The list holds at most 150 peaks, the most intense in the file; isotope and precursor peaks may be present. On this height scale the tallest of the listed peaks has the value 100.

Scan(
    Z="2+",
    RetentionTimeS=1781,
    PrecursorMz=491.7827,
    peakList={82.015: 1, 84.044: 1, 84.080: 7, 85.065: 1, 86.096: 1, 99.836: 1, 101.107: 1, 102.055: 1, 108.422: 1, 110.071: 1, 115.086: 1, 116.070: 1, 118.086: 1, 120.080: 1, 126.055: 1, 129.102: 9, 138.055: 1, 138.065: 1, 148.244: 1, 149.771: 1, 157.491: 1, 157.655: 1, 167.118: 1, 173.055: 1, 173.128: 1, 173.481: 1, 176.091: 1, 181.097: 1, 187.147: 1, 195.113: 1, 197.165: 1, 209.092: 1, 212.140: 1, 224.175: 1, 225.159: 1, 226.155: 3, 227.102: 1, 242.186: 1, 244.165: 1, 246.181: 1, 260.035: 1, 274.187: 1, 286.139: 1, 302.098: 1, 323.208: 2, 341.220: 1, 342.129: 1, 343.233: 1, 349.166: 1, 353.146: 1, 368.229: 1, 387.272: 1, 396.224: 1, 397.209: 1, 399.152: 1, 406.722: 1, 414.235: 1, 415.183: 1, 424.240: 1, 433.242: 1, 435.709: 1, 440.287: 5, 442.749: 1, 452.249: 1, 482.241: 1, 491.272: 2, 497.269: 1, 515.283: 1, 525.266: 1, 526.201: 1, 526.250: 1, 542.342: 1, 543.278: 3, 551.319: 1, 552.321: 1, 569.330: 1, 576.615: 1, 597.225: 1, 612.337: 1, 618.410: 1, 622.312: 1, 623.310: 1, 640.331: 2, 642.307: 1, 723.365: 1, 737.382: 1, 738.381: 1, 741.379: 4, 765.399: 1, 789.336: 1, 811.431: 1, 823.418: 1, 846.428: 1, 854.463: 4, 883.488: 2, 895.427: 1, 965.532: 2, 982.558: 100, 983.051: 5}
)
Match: KIGDEPPKV
Confidence in the match: 0.99
Elemental formula: C44H75N11O14
Calculated monoisotopic mass: 981.5495 Da
Precursor error: +1.4 ppm
Share of listed intensity explained: 77%
Bond coverage: 7 of 8
Protein: Myeloid leukemia factor 1 (MLF1, P58340)
Taxon: Homo sapiens
Observed mass: 981.551 Da
Peak identities: 84.04 E-H2O immonium | 84.08 K-NH3 immonium | 86.10 L/I immonium | 101.11 a1 | 102.06 E immonium | 118.09 y1 | 224.18 b2-H2O | 225.16 b2-NH3 | 242.19 b2 | 246.18 y2 | 343.23 y3 | 396.22 b4-H2O | 397.21 b4-NH3 | 414.24 b4 | 424.24 b8-H2O++ | 433.24 b8++ | 440.29 y4 | 515.28 a5 | 525.27 b5-H2O | 526.25 b5-NH3 | 543.28 b5 | 551.32 y5-H2O | 552.32 y5-H2O 13C | 569.33 y5 | 612.34 a6 | 640.33 b6 | 723.37 y7-H2O | 737.38 b7 | 738.38 b7 13C | 741.38 y7 | 854.46 y8 | 982.56 prec

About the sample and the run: Sample: Homo sapiens. Recorded for this sample: run type: fraction series; strain: SK-N-MC expressing HLA-A*02:01; material: cells; health: Ewing sarcoma; treatment: untreated; extract: HLA class I peptides (bb7.2 immunoprecipitation); fraction: 3. There was no protease digestion in this experiment. The experiment used Orbitrap Fusion as its mass spectrometer.